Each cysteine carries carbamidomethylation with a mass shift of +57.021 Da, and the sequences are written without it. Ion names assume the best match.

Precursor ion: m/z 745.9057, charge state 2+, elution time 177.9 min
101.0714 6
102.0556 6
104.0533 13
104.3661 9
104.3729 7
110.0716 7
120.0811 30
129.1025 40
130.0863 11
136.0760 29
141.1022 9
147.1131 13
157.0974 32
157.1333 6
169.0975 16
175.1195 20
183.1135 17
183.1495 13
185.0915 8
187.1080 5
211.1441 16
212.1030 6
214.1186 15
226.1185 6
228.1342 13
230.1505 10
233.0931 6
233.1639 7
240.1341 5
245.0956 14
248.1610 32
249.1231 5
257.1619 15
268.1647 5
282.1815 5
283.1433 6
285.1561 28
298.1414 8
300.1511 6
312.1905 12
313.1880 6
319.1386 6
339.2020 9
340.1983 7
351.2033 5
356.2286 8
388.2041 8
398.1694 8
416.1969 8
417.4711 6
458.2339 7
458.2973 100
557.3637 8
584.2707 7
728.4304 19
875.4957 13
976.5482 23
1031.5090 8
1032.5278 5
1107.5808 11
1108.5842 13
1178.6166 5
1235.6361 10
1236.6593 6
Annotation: y1 +K at 147.1131; y2 +T at 248.1610; y4 +PI at 458.2973; y5 +V at 557.3637; y7 +GN at 728.4304; y8 +F at 875.4957; y9 +T at 976.5482; y10 +M at 1107.5808; y11 +A at 1178.6166; y12 +G at 1235.6361; b2 +VG at 157.0974; b4 +VG at 313.1880; y1-NH3 at 130.0863; y2-H2O at 230.1505; a2 at 129.1025; internal PI-CO at 183.1495; internal PI at 211.1441; internal NV at 214.1186; internal VGA at 228.1342; internal MT at 233.0931; internal TF at 249.1231; internal GVGA at 285.1561; internal PIT at 312.1905; internal FGN at 319.1386; Imm-M at 104.0533; Imm-F at 120.0811; y10 iso1 at 1108.5842
Putative IDs:
  VGVGAMTFGNVPITK (confidence 99%)
Calculated mass: 1489.7963 Da; Matched intensity: 61%; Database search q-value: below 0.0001; Protein match: NMT1/THI5-like protein (L490_0930, A0ABR4RGM3); Species: Bordetella bronchiseptica; Precursor neutral mass: 1489.797 Da; Order not shown by the fragments: V1-G2, G9-N10, P12-I13

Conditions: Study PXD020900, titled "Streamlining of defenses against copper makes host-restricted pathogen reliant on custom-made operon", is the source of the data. The sample analysed here came from Bordetella bronchiseptica. The digest was prepared with trypsin. Measured on Q Exactive.